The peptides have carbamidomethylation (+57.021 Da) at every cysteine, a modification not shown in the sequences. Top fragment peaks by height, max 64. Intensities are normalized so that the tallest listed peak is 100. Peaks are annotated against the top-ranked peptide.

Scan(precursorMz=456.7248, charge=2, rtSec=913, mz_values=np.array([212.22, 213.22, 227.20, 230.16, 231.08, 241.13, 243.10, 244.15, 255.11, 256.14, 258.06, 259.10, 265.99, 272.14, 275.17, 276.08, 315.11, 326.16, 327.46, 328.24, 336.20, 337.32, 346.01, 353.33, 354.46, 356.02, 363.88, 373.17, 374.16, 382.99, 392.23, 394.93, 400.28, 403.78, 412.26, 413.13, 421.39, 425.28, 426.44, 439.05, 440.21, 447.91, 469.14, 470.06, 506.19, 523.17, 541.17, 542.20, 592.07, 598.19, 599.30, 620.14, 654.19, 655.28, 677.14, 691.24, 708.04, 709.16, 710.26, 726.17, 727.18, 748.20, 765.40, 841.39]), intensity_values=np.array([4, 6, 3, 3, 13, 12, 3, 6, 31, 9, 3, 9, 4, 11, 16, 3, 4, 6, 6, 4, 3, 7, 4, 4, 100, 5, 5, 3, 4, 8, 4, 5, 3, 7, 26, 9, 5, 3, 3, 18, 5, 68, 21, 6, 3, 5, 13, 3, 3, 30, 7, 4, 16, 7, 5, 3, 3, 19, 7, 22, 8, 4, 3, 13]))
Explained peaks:
275.17,y3+ +GAK
412.26,y4+ +H
541.17,y5+ +E
259.10,b2+ +EE
523.17,y5-H2O+
765.40,y7-H2O+
241.13,b2-H2O+
231.08,a2+
447.91,parent-H2O++
413.13,y4+ isotope
542.20,y5+ isotope
Call: EELEHGAK
Match confidence: 99%
Next best: none
PTMs: none | Cleavages seen: 4 of 7 | From protein: Nitric oxide synthase oxygenase (nos, O34453) | Residues: 50-57 | Protein's organism: Bacillus subtilis | Precursor neutral mass: 911.435 Da

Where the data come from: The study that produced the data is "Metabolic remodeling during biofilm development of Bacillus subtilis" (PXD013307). Organism of origin: Bacillus subtilis subsp. subtilis NCIB 3610 = ATCC 6051 = DSM 10. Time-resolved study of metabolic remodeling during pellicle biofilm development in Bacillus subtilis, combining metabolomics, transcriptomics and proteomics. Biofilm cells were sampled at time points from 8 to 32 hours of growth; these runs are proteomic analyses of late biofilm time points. Enzymatic digestion was performed using trypsin. Precursor fragmentation: HCD. Fragments were measured at unit resolution, so match them within 0.5 m/z.